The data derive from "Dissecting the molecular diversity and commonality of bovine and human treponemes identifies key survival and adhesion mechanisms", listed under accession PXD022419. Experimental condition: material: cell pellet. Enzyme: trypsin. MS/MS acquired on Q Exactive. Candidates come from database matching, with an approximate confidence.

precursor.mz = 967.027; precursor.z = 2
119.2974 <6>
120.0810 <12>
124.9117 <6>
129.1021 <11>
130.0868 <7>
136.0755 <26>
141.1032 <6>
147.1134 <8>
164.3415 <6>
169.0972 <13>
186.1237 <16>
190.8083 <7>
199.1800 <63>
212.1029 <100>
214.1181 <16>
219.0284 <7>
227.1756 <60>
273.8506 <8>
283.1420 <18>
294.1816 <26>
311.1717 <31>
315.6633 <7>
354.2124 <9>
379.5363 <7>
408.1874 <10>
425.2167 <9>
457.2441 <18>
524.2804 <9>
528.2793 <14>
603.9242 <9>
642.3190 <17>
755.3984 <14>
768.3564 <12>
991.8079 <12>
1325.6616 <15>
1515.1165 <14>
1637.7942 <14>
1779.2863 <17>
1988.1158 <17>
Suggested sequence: IIAPNVNVEDLLNAYFK (0.99)
PTMs: none
Matched intensity: 75%
Bond coverage: 8 of 16
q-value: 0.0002
Source protein: Glutaminase (glsA, A0AAE6IWG0)
Residues: 179-195
Residues the ladder does not order: A3-V6, N7-L11
Peak labels: imm F 120.08 | y1-H2O 129.10 | y1-NH3 130.09 | imm Y 136.08 | internal AP-CO 141.10 | y1 147.11 | internal AP 169.10 | internal NV-CO 186.12 | a2 199.18 | internal PN 212.10 | internal NV 214.12 | b2 227.18 | internal APN 283.14 | y2 294.18 | internal PNV 311.17 | internal PNVN 425.22 | y3 457.24 | internal PNVNV 524.28 | y4 528.28 | y5 642.32 | y6 755.40 | y11 1325.66